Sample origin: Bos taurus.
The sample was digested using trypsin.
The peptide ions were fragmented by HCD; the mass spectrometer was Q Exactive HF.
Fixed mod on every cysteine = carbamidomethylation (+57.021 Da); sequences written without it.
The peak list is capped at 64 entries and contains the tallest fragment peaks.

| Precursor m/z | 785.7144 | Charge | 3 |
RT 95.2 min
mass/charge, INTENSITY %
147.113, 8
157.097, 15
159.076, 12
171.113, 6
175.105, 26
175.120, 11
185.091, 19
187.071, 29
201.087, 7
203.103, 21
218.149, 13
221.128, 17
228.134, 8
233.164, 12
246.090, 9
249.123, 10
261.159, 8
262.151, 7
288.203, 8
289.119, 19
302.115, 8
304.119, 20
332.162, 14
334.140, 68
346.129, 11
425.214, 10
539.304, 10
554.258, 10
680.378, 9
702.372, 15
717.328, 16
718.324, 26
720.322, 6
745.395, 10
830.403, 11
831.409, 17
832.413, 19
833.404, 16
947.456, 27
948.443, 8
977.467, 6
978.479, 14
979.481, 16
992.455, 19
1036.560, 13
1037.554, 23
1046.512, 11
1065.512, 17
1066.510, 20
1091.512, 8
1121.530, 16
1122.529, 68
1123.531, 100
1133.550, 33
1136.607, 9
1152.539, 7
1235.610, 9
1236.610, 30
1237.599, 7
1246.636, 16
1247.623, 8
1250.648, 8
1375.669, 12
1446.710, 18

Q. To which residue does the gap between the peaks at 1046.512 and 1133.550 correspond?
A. Taking the difference yields 87.038, in agreement with serine (S), residue mass 87.032.

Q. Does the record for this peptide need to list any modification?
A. Nope.

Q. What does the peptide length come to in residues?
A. It contains 20 residues.

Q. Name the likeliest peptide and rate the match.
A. TTFTDETIAELSVNMYNHLR
Match confidence: 99%
Next best: none close

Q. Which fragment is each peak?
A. 175.11 a2, 175.12 y1, 185.09 b2-H2O, 203.10 b2, 288.20 y2, 332.16 b3-H2O, 539.30 y4, 702.37 y5, 833.40 y6, 947.46 y7, 1046.51 y8, 1133.55 y9, 1246.64 y10, 1375.67 y11, 1446.71 y12